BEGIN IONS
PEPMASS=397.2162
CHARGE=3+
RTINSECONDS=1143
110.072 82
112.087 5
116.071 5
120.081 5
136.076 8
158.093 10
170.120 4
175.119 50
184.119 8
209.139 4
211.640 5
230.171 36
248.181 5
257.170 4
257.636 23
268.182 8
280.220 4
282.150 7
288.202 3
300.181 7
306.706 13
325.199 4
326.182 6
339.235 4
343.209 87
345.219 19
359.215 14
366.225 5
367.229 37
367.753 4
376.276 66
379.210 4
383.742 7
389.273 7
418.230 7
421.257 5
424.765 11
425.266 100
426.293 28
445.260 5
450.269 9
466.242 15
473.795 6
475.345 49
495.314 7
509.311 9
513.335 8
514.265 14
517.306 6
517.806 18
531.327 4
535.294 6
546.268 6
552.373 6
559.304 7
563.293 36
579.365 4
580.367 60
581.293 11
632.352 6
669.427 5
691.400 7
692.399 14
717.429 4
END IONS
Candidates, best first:
* [TMT6plex]-HM[Oxidation]LPSGFR	99%
Calculated mass: 1188.6277 Da
Precursor error: -0.7 ppm
Share of listed intensity explained: 34%
Bond coverage: 6 of 7
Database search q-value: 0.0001
Neutral mass: 1188.627 Da
Fragment assignments: 175.119 = y1 | 379.210 = y3 | 466.242 = y4 | 563.293 = y5 | 282.150 = y5++ | 367.229 = b1 | 184.119 = b1++ | 514.265 = b2 | 257.636 = b2++ | 158.093 = y1-NH3 | 546.268 = y5-NH3 | 450.269 = b2-CH4SO | 339.235 = a1 | 110.072 = Imm-H | 112.087 = Imm-R-NH3 | 120.081 = Imm-F | 230.171 = whole tag

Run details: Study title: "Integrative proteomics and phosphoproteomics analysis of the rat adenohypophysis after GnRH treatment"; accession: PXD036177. The analysed material came from Rattus norvegicus. Digestion enzyme: trypsin. Fragmentation by HCD; spectra measured on Q Exactive HF.